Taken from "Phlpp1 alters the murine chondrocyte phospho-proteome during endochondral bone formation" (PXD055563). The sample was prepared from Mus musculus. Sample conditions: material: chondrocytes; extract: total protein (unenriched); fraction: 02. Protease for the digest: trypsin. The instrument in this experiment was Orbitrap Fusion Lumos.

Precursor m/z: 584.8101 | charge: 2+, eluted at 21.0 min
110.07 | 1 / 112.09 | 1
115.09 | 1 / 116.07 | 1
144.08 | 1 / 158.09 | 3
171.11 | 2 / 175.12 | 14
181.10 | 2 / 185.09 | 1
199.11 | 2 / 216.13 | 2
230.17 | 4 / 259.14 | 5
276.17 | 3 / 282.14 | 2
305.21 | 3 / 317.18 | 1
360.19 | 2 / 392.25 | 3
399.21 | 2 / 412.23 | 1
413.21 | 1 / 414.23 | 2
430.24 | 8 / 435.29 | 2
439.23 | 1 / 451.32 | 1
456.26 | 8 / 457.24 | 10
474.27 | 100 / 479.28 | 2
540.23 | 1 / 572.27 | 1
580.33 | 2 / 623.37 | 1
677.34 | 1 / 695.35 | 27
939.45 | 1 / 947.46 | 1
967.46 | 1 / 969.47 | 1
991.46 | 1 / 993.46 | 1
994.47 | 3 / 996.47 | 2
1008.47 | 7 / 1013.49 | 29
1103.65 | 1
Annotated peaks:
- y1, 175.12
- y2, 276.17
- y4, 474.27
- b1, 392.25
- b2, 479.28
- b3, 580.33
- b4, 695.35
- y1-NH3, 158.09
- y2-NH3, 259.14
- y3-NH3, 360.19
- y4-H2O, 456.26
- y4-NH3, 457.24
- y5-NH3, 572.27
- b4-H2O, 677.34
- int PT-CO, 171.11
- int PT-H2O, 181.10
- int PT, 199.11
- immonium R-NH3, 112.09
- cleaved tag, 305.21
Top candidate: (tmtpro)-SSTDPTTR [0.99]
Modifications: a TMTpro tag on the N-terminus
Theoretical neutral mass: 1167.6056 Da
Bonds covered: 6 of 7
From protein: Autism susceptibility gene 2 protein homolog (Auts2, A0A087WPF7)
Protein positions: 870-877
Residues whose order the peaks leave open: P5-T6